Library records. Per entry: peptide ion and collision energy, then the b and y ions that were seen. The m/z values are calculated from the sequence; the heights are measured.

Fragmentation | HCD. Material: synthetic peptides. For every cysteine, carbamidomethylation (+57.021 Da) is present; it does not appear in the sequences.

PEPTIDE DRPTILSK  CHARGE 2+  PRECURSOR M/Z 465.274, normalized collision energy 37
mz=147.1128 int=509 (y(1))
mz=234.1448 int=649 (y(2))
mz=272.1353 int=240 (b(2))
mz=329.7103 int=20 (y(6)^2)
mz=347.2289 int=90 (y(3))
mz=392.2216 int=10 (b(7)^2)
mz=407.7609 int=110 (y(7)^2)
mz=460.3130 int=20 (y(4))
mz=470.2358 int=460 (b(4))
mz=583.3198 int=999 (b(5))
mz=658.4134 int=60 (y(6))
mz=696.4039 int=450 (b(6))
mz=783.4359 int=150 (b(7))

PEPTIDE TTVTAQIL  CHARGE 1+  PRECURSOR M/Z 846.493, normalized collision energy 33
mz=132.1019 int=518 (y(1))
mz=203.1026 int=571 (b(2))
mz=245.1860 int=303 (y(2))
mz=302.1711 int=589 (b(3))
mz=403.2187 int=999 (b(4))
mz=474.2558 int=500 (b(5))
mz=602.3144 int=464 (b(6))
mz=715.3985 int=196 (b(7))

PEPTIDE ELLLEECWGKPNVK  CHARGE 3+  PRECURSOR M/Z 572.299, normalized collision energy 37
mz=147.1128 int=180 (y(1))
mz=243.1339 int=629 (b(2))
mz=246.1812 int=120 (y(2))
mz=356.2180 int=80 (b(3))
mz=360.2242 int=70 (y(3))
mz=414.7400 int=60 (y(7)^2)
mz=457.2769 int=999 (y(4))
mz=494.7553 int=220 (y(8)^2)
mz=559.2766 int=130 (y(9)^2)
mz=585.3719 int=120 (y(5))
mz=623.7979 int=220 (y(10)^2)
mz=642.3933 int=579 (y(6))
mz=680.3399 int=170 (y(11)^2)
mz=736.8820 int=40 (y(12)^2)
mz=828.4727 int=410 (y(7))
mz=988.5033 int=200 (y(8))
mz=1117.5459 int=140 (y(9))
mz=1246.5885 int=90 (y(10))
mz=1359.6726 int=10 (y(11))

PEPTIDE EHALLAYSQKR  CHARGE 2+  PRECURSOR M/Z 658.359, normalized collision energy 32
mz=175.1190 int=240 (y(1))
mz=267.1088 int=939 (b(2))
mz=303.2139 int=30 (y(2))
mz=338.1459 int=849 (b(3))
mz=431.2725 int=50 (y(3))
mz=451.2299 int=300 (b(4))
mz=518.3045 int=210 (y(4))
mz=525.3087 int=60 (y(9)^2)
mz=564.3140 int=150 (b(5))
mz=593.8382 int=200 (y(10)^2)
mz=635.3511 int=100 (b(6))
mz=681.3679 int=370 (y(5))
mz=752.4050 int=999 (y(6))
mz=798.4145 int=20 (b(7))
mz=865.4890 int=839 (y(7))
mz=978.5731 int=659 (y(8))
mz=1049.6102 int=939 (y(9))

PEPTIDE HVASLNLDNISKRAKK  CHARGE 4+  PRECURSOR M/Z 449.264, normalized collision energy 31
mz=147.1128 int=290 (y(1))
mz=237.1346 int=410 (b(2))
mz=275.2078 int=60 (y(2))
mz=308.1717 int=170 (b(3))
mz=311.6690 int=30 (b(6)^2)
mz=315.5382 int=20 (y(8)^3)
mz=315.7241 int=10 (y(5)^2)
mz=346.2449 int=30 (y(3))
mz=359.2401 int=130 (y(6)^2)
mz=368.2110 int=20 (b(7)^2)
mz=391.5752 int=60 (y(10)^3)
mz=395.2037 int=959 (b(4))
mz=415.7822 int=180 (y(7)^2)
mz=429.5895 int=10 (y(11)^3)
mz=472.8036 int=679 (y(8)^2)
mz=496.2949 int=20 (y(13)^3)
mz=502.3460 int=50 (y(4))
mz=508.2878 int=320 (b(5))
mz=530.3171 int=999 (y(9)^2)
mz=586.8591 int=589 (y(10)^2)
mz=622.3307 int=509 (b(6))
mz=630.4410 int=50 (y(5))
mz=643.8806 int=350 (y(11)^2)
mz=700.4226 int=30 (y(12)^2)
mz=717.4730 int=260 (y(6))
mz=735.4148 int=30 (b(7))
mz=830.5571 int=40 (y(7))
mz=1059.6270 int=20 (y(9))

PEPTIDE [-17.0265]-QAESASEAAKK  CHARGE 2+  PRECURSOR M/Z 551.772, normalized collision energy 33
mz=147.1128 int=200 (y(1))
mz=183.0764 int=300 (b(2))
mz=275.2078 int=220 (y(2))
mz=312.1190 int=350 (b(3))
mz=317.1819 int=30 (y(6)^2)
mz=346.2449 int=160 (y(3))
mz=352.7005 int=60 (y(7)^2)
mz=396.2165 int=350 (y(8)^2)
mz=399.1510 int=280 (b(4))
mz=417.2820 int=280 (y(4))
mz=460.7378 int=120 (y(9)^2)
mz=470.1881 int=100 (b(5))
mz=496.2564 int=30 (y(10)^2)
mz=546.3246 int=240 (y(5))
mz=557.2202 int=70 (b(6))
mz=633.3566 int=999 (y(6))
mz=686.2628 int=20 (b(7))
mz=704.3937 int=529 (y(7))
mz=757.2999 int=40 (b(8))
mz=791.4258 int=470 (y(8))
mz=920.4683 int=40 (y(9))

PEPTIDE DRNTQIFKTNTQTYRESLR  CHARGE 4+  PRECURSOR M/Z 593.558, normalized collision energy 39
mz=175.1190 int=629 (y(1))
mz=244.1166 int=90 (b(4)^2)
mz=272.1353 int=100 (b(2))
mz=288.2030 int=60 (y(2))
mz=308.1459 int=110 (b(5)^2)
mz=364.6879 int=10 (b(6)^2)
mz=375.2350 int=220 (y(3))
mz=386.1783 int=150 (b(3))
mz=412.2247 int=40 (y(6)^2)
mz=462.7485 int=60 (y(7)^2)
mz=487.2259 int=290 (b(4))
mz=499.5987 int=30 (y(12)^3)
mz=526.7778 int=80 (y(8)^2)
mz=552.7935 int=30 (b(9)^2)
mz=577.3016 int=160 (y(9)^2)
mz=615.2845 int=869 (b(5))
mz=634.3231 int=340 (y(10)^2)
mz=684.8469 int=999 (y(11)^2)
mz=728.3686 int=310 (b(6))
mz=748.8944 int=470 (y(12)^2)
mz=822.4286 int=330 (y(13)^2)
mz=823.4421 int=90 (y(6))
mz=875.4370 int=110 (b(7))
mz=878.9706 int=50 (y(14)^2)
mz=993.5238 int=10 (y(16)^2)
mz=1003.5320 int=20 (b(8))